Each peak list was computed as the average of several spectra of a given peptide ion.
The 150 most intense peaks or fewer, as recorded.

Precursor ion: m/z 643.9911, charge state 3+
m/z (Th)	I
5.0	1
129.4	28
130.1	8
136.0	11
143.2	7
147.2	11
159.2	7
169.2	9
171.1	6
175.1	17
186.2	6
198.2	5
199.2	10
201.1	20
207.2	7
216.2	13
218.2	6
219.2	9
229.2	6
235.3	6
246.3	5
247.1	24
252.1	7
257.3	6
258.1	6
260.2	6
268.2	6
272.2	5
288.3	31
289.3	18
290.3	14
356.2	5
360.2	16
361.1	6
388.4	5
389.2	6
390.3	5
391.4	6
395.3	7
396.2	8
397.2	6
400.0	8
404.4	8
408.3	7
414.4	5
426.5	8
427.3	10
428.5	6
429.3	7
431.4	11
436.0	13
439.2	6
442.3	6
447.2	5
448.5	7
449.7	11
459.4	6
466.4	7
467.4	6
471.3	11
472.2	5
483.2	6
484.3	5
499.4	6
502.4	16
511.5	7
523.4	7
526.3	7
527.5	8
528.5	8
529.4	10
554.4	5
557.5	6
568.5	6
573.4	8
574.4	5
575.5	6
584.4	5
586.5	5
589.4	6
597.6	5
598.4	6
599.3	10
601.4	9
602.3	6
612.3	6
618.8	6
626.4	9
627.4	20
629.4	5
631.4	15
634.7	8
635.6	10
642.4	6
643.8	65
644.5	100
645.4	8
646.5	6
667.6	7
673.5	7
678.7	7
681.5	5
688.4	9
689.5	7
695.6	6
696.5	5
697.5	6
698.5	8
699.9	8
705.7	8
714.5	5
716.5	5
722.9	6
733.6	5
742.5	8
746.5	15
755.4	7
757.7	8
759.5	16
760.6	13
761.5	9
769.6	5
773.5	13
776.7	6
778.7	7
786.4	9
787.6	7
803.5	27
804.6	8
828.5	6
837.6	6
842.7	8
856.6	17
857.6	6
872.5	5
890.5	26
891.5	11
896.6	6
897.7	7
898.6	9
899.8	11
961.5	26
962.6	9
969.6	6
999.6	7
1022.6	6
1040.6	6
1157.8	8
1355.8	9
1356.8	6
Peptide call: MDISKPTPVASGDEAAAAAK (99%)
Chemical formula: C81H136N22O30S
Calculated monoisotopic mass: 1928.9513 Da
Bond coverage: 16 of 19
Order not shown by the fragments: I3-S4, P6-T7
Fragment ions: 130.1 is y1-NH3, 147.2 is y1, 216.2 is y5(2+), 218.2 is y2, 219.2 is a2, 229.2 is b2-H2O, 247.1 is b2, 272.2 is y3-NH3, 288.3 is b5(2+), 289.3 is y3, 360.2 is b3 or y4, 431.4 is y5, 436.0 is b8(2+), 447.2 is b4, 502.4 is y6, 631.4 is y7, 678.7 is y15(2+), 742.5 is y16(2+), 746.5 is y8, 755.4 is b7-H2O, 773.5 is b7, 803.5 is y9, 804.6 is y9 13C, 842.7 is y18(2+), 890.5 is y10, 891.5 is y10 13C, 899.8 is y19(2+), 961.5 is y11, 962.6 is y11 13C, 969.6 is b9, 1022.6 is b10-H2O, 1040.6 is b10, 1355.8 is y15, 1356.8 is y15 13C

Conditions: The biological material was derived from Zea mays. Fragmentation | HCD. MS2 resolution: low (0.5 m/z tolerance).